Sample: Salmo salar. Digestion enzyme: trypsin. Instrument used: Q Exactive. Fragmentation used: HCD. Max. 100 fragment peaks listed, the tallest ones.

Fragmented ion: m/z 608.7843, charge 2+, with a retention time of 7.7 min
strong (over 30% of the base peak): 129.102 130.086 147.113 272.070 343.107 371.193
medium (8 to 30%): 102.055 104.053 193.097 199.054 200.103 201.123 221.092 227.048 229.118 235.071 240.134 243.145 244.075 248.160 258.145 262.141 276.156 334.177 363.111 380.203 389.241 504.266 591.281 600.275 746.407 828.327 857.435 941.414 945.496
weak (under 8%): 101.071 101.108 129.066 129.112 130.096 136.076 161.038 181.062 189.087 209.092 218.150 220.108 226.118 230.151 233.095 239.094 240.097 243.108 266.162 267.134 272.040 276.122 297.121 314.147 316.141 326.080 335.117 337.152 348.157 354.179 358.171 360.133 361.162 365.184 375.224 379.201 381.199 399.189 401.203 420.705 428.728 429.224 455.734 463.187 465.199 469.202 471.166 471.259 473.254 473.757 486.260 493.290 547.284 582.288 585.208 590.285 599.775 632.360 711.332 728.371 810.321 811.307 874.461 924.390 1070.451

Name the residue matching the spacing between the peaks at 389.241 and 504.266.
Observed difference: 115.025. Matching residue: aspartate (D). Residue mass: 115.027.

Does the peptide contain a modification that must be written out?
Reportable modification: yes; carbamidomethylation on C1 and ammonia loss on Q2.

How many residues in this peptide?
The peptide is 10 residues long.

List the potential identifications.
{"C[Carbamidomethyl]Q[Ammonia-loss]AQNKDLEK": "highly likely, 90%"}

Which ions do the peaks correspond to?
101.071: imm. Q, 101.108: imm. K, 102.055: imm. E, 129.102: y1-18, 130.086: y1-17, 147.113: y1, 200.103: internal-AQ, 201.123: internal-DL-28, 229.118: internal-DL, 243.108: internal-QN, 243.145: internal-NK, 244.075: a2, 258.145: y2-18, 272.070: b2, 276.156: y2, 314.147: internal-AQN, 326.080: b3-17, 343.107: b3, 358.171: internal-NKD, 389.241: y3, 428.728: y7-18(2+), 429.224: y7-17(2+), 471.166: b4, 471.259: internal-NKDL, 473.254: y8(2+), 486.260: y4-18, 504.266: y4, 585.208: b5, 599.775: precursor-18(2+), 600.275: precursor-17(2+), 632.360: y5, 746.407: y6, 810.321: b7-18, 811.307: b7-17, 828.327: b7, 857.435: y7-17, 874.461: y7, 924.390: b8-17, 941.414: b8, 945.496: y8, 1070.451: b9

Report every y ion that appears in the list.
y1, y2, y3, y4, y5, y6, y7 and y8.

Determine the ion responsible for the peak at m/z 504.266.
m/z 504.266 = y4; the last 4 residues (DLEK), charge 1+.